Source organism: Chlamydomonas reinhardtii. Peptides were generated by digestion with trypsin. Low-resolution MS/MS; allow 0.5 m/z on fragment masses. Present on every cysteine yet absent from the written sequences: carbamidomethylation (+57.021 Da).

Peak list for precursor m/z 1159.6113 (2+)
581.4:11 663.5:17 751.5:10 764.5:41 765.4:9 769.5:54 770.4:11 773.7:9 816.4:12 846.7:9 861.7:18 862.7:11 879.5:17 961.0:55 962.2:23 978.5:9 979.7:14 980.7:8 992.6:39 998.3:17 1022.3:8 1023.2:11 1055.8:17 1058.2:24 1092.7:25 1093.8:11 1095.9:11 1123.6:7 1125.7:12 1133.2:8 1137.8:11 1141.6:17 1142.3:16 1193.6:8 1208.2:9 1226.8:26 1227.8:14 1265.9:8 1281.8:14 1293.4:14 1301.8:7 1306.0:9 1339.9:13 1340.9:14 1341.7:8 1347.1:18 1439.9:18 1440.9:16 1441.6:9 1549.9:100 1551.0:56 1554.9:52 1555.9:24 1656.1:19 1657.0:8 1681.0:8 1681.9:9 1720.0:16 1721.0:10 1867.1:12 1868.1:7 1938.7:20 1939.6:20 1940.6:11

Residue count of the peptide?
22 amino acid residues.

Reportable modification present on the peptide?
No, none to report.

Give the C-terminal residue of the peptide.
Lysine, i.e. K.

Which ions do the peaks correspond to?
663.5 = y7+ | 764.5 = y8+ +T | 879.5 = y9+ +D | 978.5 = y10+ +V | 1125.7 = y11+ +F | 1226.8 = y12+ +T | 1339.9 = y13+ +I | 1549.9 = y15+ +PI | 1720.0 = y17+ +GL | 1867.1 = y18+ +F | 998.3 = y19++ +K | 1055.8 = y20++ +D | 769.5 = b7+ | 979.7 = b9+ +PI | 1092.7 = b10+ +I | 1193.6 = b11+ +T | 1340.9 = b12+ +F | 1439.9 = b13+ +V | 1554.9 = b14+ +D | 1656.1 = b15+ +T | 1058.2 = b20++ | 581.4 = b5-H2O+ | 751.5 = b7-H2O+ | 765.4 = y8+ isotope | 770.4 = b7+ isotope | 980.7 = b9+ isotope | 1093.8 = b10+ isotope | 1227.8 = y12+ isotope | 1341.7 = b12+ isotope | 1440.9 = b13+ isotope | 1551.0 = y15+ isotope | 1555.9 = b14+ isotope | 1657.0 = b15+ isotope | 1721.0 = y17+ isotope | 1868.1 = y18+ isotope

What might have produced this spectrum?
#1 HADKFGLPIITFVDTPGAYAGK: 0.99

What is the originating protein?
acetyl-CoA carboxytransferase (CHLRE_12g519100v5, A8J646), residues 213 to 234.

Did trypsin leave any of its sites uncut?
missed=1; after K4.

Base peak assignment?
At m/z 1549.9 the ion is y15+, which denotes the last 15 residues (PIITFVDTPGAYAGK), charge 1+.